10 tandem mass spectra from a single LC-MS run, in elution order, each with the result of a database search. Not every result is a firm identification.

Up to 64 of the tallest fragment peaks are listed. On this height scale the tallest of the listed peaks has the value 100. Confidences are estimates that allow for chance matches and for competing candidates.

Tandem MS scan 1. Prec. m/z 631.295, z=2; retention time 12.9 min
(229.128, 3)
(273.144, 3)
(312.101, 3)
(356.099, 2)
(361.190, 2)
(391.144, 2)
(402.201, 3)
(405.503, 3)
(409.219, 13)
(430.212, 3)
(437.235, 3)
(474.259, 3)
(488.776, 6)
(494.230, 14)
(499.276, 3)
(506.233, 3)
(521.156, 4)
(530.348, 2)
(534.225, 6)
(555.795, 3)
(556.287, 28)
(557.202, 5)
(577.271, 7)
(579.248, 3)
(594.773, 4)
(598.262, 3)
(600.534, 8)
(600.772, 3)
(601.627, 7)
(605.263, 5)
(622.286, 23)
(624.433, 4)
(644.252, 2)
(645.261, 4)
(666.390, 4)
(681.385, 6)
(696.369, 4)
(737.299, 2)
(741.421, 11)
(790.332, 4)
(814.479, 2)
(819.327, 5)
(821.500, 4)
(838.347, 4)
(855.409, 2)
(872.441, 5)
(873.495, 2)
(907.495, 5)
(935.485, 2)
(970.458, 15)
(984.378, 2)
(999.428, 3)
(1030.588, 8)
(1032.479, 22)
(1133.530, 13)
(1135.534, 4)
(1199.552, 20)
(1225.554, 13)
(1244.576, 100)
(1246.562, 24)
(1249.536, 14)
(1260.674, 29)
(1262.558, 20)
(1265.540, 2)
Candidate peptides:
#1 QTC[+57.0215]MK[+57.0215]FYAR (tentative)
#2 QTC[+57.0215]M[+57.0215]KFYAR (doubtful)
The doubt is over which residue is modified.
Peaks accounted for (top candidate):
556.287 y4
622.286 prec-H2O²⁺
1032.479 y7
1133.530 y8
409.219 y3
872.441 y6
229.128 y2-NH3
855.409 y6-NH3

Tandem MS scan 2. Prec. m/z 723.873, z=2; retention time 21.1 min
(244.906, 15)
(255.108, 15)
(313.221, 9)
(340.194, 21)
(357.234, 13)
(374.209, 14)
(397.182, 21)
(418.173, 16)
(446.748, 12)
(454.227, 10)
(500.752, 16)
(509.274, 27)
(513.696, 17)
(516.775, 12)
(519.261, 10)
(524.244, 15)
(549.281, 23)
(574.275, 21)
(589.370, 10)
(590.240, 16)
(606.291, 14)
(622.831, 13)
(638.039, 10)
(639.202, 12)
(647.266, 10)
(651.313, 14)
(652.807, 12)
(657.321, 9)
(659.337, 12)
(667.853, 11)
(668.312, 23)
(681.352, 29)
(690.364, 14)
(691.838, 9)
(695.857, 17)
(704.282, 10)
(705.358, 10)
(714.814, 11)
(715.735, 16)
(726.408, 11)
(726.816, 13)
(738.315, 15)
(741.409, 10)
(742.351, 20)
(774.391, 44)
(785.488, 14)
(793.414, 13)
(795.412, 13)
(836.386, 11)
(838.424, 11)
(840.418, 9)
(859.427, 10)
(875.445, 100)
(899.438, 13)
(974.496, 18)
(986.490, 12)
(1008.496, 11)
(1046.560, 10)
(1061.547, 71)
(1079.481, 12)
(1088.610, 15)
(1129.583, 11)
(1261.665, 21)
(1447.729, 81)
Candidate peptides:
#1 GQSISVTSIRPC[+57.0215]AA (confident)
Modifications: carbamidomethylation on C12; Source protein: Complement component C7 (C7, P10643); Residues whose order the peaks leave open: G1-Q2, S3-I4, S8-I9, P11-A14
Peaks accounted for:
875.445 y8
1061.547 y10
774.391 y7
1261.665 y12
574.275 y5
974.496 y9
418.173 y4
255.108 b3-H2O
622.831 y12-NH3²⁺

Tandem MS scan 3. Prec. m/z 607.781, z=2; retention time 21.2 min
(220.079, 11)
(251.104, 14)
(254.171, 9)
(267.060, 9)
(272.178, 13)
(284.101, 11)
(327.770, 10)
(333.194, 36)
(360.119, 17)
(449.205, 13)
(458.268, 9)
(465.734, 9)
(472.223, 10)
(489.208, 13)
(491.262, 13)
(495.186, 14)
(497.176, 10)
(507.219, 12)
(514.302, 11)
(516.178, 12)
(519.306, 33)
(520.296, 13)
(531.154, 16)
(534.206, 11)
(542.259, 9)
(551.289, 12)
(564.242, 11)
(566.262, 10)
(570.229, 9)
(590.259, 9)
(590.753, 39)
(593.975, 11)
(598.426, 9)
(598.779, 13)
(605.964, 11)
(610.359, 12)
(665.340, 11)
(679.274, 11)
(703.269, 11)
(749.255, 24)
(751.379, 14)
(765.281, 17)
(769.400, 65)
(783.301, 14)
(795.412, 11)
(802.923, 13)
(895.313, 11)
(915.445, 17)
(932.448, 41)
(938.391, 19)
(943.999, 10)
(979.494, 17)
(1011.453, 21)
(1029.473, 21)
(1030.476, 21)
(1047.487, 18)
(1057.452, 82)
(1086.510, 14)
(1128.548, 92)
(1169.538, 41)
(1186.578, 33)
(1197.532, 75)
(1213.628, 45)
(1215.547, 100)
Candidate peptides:
#1 NAD[-18.0106]YSYSVWK (fairly confident)
Modifications: dehydration on D3; Source protein: Complement C5 (C5, P01031); Residues whose order the peaks leave open: N1-A2, S5-S7, W9-K10
Peaks accounted for:
769.400 y6
932.448 y7
333.194 y2
1030.476 y8 isotope
1011.453 y8-H2O
1029.473 y8
765.281 b7-H2O
915.445 y7-NH3
751.379 y6-H2O
783.301 b7
598.779 prec-H2O²⁺
516.178 b5-NH3
665.340 y5-NH3

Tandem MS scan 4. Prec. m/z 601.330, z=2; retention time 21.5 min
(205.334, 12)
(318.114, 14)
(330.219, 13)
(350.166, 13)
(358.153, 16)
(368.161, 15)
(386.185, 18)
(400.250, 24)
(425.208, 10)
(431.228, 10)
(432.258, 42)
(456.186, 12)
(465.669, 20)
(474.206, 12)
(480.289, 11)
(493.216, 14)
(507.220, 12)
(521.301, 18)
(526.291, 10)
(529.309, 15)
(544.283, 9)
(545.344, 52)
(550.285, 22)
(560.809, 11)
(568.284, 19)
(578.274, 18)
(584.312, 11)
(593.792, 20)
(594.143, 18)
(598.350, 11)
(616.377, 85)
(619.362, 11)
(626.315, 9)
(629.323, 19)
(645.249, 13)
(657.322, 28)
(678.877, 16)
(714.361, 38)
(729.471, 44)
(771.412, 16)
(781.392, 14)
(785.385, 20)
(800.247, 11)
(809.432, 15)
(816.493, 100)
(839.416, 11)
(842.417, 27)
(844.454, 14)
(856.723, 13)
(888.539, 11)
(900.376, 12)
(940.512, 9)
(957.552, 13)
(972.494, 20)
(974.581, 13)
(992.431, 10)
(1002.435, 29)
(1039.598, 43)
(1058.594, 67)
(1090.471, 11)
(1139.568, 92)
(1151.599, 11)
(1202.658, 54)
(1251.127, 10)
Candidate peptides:
#1 SGT[-18.0106]SASLAISGLR (leaning)
#2 S[-18.0106]GTSASLAISGLR (doubtful)
#3 SGTS[-18.0106]ASLAISGLR (doubtful)
The doubt is over which residue is modified.
Source protein: Immunoglobulin lambda variable 1-47 (IGLV1-47, P01700)
Peaks accounted for (top candidate):
816.493 y8
616.377 y6
545.344 y5
729.471 y7
1039.598 y11-H2O
432.258 y4
657.322 b8
368.161 b5-H2O
529.309 y11²⁺
957.552 y10-NH3
974.581 y10
839.416 b10-H2O

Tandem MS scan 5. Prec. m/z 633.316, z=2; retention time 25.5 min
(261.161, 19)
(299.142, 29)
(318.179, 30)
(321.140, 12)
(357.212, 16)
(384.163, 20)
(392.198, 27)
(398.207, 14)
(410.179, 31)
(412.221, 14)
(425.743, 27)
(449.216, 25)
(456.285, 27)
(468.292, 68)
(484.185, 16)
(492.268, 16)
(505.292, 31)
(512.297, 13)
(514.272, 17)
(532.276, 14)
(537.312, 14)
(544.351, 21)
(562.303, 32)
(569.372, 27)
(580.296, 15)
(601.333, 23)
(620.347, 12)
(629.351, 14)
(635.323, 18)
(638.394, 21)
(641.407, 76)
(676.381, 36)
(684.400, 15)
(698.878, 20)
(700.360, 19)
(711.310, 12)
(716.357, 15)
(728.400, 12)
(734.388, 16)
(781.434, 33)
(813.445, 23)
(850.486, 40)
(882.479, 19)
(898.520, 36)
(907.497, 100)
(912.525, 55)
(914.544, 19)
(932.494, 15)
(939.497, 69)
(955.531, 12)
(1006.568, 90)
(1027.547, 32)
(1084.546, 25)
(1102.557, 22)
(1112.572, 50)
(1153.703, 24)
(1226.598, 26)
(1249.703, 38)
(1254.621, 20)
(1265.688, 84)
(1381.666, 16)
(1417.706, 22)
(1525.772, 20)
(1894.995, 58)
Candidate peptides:
#1 YYTYLIM[+57.0215]NK (doubtful)
#2 YYTYLIMNK[+57.0215] (doubtful)
The doubt is over which residue is modified.
Peaks accounted for (top candidate):
939.497 y7
562.303 y4
410.179 b3-H2O
299.142 a2
449.216 y3
1084.546 y8-H2O
1102.557 y8

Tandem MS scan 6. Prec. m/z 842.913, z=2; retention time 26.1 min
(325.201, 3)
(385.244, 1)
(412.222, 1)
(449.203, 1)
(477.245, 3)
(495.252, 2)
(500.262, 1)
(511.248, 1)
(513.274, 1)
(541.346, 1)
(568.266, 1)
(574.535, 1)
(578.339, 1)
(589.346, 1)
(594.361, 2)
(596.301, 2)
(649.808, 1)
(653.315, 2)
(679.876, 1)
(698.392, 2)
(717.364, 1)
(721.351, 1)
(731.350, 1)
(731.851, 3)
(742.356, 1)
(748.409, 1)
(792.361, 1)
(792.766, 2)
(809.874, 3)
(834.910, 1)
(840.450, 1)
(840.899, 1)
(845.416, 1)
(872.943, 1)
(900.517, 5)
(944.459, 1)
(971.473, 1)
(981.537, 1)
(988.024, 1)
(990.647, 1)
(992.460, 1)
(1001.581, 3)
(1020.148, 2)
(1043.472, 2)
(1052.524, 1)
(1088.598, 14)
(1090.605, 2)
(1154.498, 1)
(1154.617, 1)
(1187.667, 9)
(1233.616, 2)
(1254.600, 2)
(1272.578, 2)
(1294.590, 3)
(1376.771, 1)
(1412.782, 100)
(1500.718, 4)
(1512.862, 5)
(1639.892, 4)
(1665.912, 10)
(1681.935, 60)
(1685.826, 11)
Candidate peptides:
#1 LAN[+0.9840]LTQGEDQYYLR (tentative)
Peaks accounted for:
1500.718 y12
1043.472 y8
1254.600 y10-H2O
1272.578 y10
1154.498 y9-NH3

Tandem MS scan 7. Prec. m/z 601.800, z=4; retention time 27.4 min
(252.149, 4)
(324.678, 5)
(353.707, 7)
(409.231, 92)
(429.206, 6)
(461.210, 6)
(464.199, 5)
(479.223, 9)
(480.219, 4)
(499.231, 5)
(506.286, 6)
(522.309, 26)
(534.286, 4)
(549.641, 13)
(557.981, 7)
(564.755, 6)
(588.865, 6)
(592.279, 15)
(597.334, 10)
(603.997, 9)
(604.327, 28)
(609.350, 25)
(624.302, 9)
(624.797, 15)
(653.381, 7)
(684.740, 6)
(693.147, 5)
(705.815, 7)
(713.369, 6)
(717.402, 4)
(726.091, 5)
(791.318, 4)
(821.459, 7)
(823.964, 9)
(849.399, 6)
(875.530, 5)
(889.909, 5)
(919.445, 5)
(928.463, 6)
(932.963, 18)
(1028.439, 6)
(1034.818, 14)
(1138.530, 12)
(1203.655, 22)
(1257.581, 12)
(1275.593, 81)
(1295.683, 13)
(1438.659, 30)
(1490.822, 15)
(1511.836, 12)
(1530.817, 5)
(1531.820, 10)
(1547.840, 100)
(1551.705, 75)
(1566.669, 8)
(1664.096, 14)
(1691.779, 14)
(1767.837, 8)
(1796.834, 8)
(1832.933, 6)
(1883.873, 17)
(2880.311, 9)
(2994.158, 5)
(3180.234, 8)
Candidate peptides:
#1 FTREPQDTYHYLPFSLPHR (tentative)
Peaks accounted for:
409.231 y3
1275.593 b10
1551.705 b12
1438.659 b11
522.309 y4
609.350 y5
1257.581 b10-H2O
1138.530 b9
624.302 y15³⁺
479.223 b8-H2O²⁺
889.909 b14-NH3²⁺
480.219 b11³⁺

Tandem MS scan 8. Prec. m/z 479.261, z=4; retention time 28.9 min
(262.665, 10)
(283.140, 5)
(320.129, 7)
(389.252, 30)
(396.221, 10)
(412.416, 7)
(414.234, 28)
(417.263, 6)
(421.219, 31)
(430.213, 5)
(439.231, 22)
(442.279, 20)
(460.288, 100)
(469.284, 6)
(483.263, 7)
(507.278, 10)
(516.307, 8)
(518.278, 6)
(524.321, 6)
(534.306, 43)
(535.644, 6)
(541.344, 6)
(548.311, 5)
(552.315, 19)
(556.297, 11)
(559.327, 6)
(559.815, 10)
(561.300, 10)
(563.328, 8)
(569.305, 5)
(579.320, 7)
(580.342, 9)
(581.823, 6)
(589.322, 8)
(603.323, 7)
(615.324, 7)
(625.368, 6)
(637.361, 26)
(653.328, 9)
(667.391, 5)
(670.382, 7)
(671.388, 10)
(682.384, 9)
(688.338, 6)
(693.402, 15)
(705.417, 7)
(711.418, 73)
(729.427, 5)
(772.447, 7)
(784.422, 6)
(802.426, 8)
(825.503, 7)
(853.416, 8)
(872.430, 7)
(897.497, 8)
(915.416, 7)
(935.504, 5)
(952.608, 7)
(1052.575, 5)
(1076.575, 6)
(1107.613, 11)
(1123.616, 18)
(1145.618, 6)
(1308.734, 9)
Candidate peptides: no reliable match

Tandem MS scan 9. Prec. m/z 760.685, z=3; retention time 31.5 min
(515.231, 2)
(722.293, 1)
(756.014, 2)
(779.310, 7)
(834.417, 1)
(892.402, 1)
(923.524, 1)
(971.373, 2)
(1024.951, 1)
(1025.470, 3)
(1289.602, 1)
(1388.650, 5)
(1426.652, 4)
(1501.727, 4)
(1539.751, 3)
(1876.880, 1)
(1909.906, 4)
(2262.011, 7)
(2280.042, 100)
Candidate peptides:
#1 C[+57.0215]LN[-17.0265]NQQLHFLHIGSC[+57.0215]QDGR (tentative)
#2 C[+57.0215]LNN[-17.0265]QQLHFLHIGSC[+57.0215]QDGR (doubtful)
#3 C[+57.0215]LNNQ[-17.0265]QLHFLHIGSC[+57.0215]QDGR (doubtful)
The doubt is over which residue is modified.
Peaks accounted for (top candidate):
2280.042 prec
779.310 y7
1388.650 b11
1501.727 b12
1426.652 y12
1909.906 y16
1539.751 y13
515.231 y9²⁺
1289.602 y11
722.293 y6
892.402 y8
1024.951 b17²⁺
834.417 y14²⁺

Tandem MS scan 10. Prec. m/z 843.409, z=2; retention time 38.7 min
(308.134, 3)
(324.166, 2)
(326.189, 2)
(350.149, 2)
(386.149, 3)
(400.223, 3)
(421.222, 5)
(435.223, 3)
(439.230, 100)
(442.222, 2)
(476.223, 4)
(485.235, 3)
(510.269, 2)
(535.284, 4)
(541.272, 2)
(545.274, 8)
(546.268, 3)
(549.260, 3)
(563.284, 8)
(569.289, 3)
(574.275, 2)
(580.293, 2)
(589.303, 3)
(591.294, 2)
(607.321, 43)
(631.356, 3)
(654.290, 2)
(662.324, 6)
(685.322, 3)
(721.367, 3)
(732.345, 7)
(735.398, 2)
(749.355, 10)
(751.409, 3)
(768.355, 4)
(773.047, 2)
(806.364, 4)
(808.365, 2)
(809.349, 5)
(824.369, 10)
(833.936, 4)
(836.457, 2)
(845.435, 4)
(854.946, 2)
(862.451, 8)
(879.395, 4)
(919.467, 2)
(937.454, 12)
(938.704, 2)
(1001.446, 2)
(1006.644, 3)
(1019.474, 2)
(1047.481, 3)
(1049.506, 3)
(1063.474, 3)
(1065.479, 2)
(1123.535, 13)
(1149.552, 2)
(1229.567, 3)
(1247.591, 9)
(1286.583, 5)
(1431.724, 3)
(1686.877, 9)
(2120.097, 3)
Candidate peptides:
#1 SIAQYWLGC[+57.0215]PAP[+15.9949]GHL (leaning)
Peaks accounted for:
439.230 y4
607.321 y6
1123.535 y10
937.454 y9
824.369 y8
749.355 b6
1247.591 b11
545.274 b5-H2O
862.451 b7
563.284 b5
732.345 b6-NH3
421.222 y4-H2O
1286.583 y11
476.223 internal-PAP[+15.9949]GH
535.284 a5
1229.567 b11-H2O
721.367 a6
400.223 b4
308.134 internal-P[+15.9949]GH
386.149 internal-GC[+57.0215]PA
919.467 b8
350.149 internal-YW
510.269 y5
591.294 internal-QYWL

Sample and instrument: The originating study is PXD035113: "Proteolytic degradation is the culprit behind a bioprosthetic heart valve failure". The sample was taken from Homo sapiens. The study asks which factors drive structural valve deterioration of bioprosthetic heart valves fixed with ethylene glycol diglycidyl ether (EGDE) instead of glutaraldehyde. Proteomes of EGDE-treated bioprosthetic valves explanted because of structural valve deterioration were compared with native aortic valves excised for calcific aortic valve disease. The proteins underwent trypsin digestion. The instrument was maXis.